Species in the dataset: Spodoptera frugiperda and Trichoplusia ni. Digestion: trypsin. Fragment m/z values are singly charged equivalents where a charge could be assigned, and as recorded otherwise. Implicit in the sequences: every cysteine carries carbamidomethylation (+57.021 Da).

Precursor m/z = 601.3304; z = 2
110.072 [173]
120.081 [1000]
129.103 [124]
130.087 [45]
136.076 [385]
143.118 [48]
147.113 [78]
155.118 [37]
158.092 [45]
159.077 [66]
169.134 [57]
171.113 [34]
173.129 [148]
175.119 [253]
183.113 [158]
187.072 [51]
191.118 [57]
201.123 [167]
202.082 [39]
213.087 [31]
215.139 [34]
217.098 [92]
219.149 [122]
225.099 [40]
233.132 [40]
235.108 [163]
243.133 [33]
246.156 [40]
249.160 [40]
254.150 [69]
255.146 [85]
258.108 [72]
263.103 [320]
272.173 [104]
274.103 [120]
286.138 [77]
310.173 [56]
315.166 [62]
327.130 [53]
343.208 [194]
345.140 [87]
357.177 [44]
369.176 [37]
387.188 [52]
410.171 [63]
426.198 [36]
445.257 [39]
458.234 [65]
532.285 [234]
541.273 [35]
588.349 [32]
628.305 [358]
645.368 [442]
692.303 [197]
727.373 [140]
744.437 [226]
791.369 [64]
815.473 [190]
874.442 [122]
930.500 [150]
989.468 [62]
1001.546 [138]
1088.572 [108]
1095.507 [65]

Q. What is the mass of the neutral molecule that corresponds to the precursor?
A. From (m/z − 1.00728) × 2 we get 1200.646 Da.

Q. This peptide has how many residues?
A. Its length is 12 residues.

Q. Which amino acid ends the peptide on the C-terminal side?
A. Arginine, i.e. R.

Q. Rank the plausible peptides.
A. LSADAVLSQAAR
Posterior probability: 0.99

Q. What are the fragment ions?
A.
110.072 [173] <?>
120.081 [1000] <?>
129.103 [124] <?>
130.087 [45] <?>
136.076 [385] <?>
143.118 [48] <?>
147.113 [78] <?>
155.118 [37] <?>
158.092 [45] <y1-NH3>
159.077 [66] <?>
169.134 [57] <?>
171.113 [34] <?>
173.129 [148] <a2>
175.119 [253] <y1>
183.113 [158] <b2-H2O>
187.072 [51] <?>
191.118 [57] <?>
201.123 [167] <b2>
202.082 [39] <?>
213.087 [31] <?>
215.139 [34] <?>
217.098 [92] <?>
219.149 [122] <?>
225.099 [40] <?>
233.132 [40] <?>
235.108 [163] <?>
243.133 [33] <?>
246.156 [40] <y2>
249.160 [40] <?>
254.150 [69] <b3-H2O>
255.146 [85] <?>
258.108 [72] <internal-ADA>
263.103 [320] <?>
272.173 [104] <?>
274.103 [120] <internal-SAD>
286.138 [77] <internal-DAV>
310.173 [56] <?>
315.166 [62] <?>
327.130 [53] <?>
343.208 [194] <?>
345.140 [87] <internal-SADA>
357.177 [44] <internal-ADAV>
369.176 [37] <b4-H2O>
387.188 [52] <b4>
410.171 [63] <?>
426.198 [36] <?>
445.257 [39] <y4>
458.234 [65] <?>
532.285 [234] <y5>
541.273 [35] <?>
588.349 [32] <?>
628.305 [358] <?>
645.368 [442] <y6>
692.303 [197] <?>
727.373 [140] <?>
744.437 [226] <y7>
791.369 [64] <?>
815.473 [190] <y8>
874.442 [122] <?>
930.500 [150] <y9>
989.468 [62] <?>
1001.546 [138] <y10>
1088.572 [108] <y11>
1095.507 [65] <?>

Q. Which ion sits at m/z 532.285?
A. Ion y5 is the peak at m/z 532.285: the last 5 residues (SQAAR), charge 1+.

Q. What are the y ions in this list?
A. y1, y2, y4, y5, y6, y7, y8, y9, y10 and y11.